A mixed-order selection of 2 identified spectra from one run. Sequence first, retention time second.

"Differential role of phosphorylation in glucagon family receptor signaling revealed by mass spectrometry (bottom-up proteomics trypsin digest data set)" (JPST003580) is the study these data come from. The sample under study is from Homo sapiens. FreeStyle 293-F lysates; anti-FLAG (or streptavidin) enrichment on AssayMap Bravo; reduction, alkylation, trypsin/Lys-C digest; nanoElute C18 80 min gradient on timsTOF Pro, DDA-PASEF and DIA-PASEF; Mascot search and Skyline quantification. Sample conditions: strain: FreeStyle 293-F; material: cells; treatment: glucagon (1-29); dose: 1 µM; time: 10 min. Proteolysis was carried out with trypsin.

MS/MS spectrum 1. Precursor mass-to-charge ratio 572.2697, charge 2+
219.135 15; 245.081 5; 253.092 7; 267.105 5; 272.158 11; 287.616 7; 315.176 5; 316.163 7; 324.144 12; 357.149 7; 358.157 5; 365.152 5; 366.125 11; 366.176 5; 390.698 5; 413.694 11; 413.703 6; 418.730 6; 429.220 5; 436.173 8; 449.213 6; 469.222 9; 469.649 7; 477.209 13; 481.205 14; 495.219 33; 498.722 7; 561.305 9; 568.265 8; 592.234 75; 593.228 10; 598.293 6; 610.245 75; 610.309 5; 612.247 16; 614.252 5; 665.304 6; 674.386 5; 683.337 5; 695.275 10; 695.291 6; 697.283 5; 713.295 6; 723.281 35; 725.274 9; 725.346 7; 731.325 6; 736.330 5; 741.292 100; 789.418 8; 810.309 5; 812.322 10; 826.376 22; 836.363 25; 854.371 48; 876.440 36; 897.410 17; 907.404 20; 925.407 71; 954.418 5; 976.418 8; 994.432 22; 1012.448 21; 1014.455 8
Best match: EDLHDMLASL
Estimated probability: 0.99
Labelled peaks:
219.135  y2
245.081  b2
253.092  int HD
272.158  y3-H2O
358.157  b3
366.176  int DLH
477.209  b4-H2O
481.205  int DLHD
495.219  b4
592.234  b5-H2O
610.245  b5
713.295  a6
723.281  b6-H2O
741.292  b6
826.376  a7
836.363  b7-H2O
854.371  b7
897.410  a8
907.404  b8-H2O
925.407  b8
994.432  b9-H2O
1012.448  b9
Recorded at 64.7 min

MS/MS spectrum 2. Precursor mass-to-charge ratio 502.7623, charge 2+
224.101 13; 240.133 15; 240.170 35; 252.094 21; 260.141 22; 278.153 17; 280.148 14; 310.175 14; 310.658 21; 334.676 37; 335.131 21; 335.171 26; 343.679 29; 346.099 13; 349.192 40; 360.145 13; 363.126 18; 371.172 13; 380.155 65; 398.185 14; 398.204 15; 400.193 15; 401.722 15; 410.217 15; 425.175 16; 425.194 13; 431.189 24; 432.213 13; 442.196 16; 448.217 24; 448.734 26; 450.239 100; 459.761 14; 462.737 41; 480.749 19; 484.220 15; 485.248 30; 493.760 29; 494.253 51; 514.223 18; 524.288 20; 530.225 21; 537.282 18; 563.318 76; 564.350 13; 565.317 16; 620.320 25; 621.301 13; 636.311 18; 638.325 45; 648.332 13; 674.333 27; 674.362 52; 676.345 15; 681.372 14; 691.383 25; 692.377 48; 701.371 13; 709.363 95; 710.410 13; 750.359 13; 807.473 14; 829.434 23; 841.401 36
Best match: (cam)-QQQLTAMK
Estimated probability: 0.90
Labelled peaks:
260.141  y2-H2O
278.153  y2
349.192  y3
410.217  y7²⁺
425.175  b3-NH3
442.196  b3
450.239  y4
493.760  precursor-H2O²⁺
494.253  precursor-NH3²⁺
537.282  b4-H2O
563.318  y5
638.325  b5-H2O
674.362  y6-NH3
691.383  y6
709.363  b6-H2O
841.401  b7-NH3
Recorded at 20.3 min